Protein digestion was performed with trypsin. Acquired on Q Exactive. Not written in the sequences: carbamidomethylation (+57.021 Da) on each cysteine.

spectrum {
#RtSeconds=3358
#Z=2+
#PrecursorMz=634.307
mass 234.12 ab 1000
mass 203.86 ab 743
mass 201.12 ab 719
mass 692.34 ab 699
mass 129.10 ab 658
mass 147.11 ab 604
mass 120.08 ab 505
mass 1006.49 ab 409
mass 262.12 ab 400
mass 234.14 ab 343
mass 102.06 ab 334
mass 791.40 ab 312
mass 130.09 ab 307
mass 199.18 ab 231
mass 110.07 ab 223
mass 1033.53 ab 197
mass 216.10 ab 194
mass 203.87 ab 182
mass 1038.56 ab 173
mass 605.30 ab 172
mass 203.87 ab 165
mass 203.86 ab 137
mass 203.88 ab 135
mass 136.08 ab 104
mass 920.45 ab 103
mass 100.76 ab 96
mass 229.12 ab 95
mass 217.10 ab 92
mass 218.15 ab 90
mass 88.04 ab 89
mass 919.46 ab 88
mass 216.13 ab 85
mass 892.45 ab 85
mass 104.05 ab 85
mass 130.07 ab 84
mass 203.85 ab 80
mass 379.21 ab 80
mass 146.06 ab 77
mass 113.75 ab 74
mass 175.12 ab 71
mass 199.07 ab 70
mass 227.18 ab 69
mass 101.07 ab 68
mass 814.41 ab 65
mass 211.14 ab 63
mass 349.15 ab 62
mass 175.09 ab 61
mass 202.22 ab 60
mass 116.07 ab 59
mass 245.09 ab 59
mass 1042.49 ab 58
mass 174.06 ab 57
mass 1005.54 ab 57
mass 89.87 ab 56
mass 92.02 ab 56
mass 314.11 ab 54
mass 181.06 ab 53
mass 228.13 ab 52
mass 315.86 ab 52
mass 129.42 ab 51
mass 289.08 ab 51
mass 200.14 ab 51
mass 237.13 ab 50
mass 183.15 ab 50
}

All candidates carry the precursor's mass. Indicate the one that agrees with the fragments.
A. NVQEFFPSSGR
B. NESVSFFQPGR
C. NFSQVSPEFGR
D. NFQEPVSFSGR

C (NFSQVSPEFGR).

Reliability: 0.99
Annotated peaks: 101.07 [immonium Q]; 102.06 [immonium E]; 120.08 [immonium F]; 175.12 [y1+]; 234.12 [a2+]; 245.09 [b2-NH3+]; 262.12 [b2+]; 349.15 [b3+]; 379.21 [y3+]; 605.30 [y5+]; 692.34 [y6+]; 791.40 [y7+]; 919.46 [y8+]; 1006.49 [y9+]